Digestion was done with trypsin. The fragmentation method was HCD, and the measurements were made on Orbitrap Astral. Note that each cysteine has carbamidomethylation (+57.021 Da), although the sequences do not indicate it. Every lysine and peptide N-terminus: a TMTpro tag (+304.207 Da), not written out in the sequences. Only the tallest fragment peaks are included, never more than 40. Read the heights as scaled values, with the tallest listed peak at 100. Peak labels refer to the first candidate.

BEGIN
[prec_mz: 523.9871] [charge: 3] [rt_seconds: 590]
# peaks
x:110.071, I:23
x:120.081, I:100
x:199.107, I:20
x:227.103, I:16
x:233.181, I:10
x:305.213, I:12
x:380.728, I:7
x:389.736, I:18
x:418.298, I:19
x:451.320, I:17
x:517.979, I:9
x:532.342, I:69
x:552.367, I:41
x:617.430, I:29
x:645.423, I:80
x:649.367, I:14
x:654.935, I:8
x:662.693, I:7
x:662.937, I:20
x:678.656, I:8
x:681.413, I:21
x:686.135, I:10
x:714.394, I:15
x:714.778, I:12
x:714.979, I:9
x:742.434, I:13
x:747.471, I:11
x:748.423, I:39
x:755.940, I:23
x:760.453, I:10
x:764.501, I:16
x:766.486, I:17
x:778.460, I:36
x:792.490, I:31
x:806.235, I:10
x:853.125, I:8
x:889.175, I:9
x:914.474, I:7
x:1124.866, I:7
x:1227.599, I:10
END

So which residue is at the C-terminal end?
That is lysine (K).

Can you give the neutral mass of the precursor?
1568.939 Da, the result of (m/z minus 1.00728) times 3.

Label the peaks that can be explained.
m/z 451.320: y1 +K
m/z 552.367: y2 +T
m/z 681.413: y3 +E
m/z 778.460: y4 +P
m/z 389.736: y4++
m/z 418.298: b1 +I
m/z 532.342: b2 +N
m/z 645.423: b3 +L
m/z 792.490: b4 +F
m/z 760.453: y4-H2O
m/z 380.728: y4-H2O++
m/z 617.430: a3
m/z 764.501: a4
m/z 517.979: precursor-H2O+++
m/z 199.107: PE-CO internal
m/z 227.103: PE internal
m/z 120.081: F immonium
m/z 305.213: tag ion

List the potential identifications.
* INLFPETK: 0.99

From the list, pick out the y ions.
y1, y2, y3 and y4.

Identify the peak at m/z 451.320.
For m/z 451.320, the assignment is y1: the last residue (K), charge 1+.

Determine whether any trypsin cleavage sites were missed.
None were missed.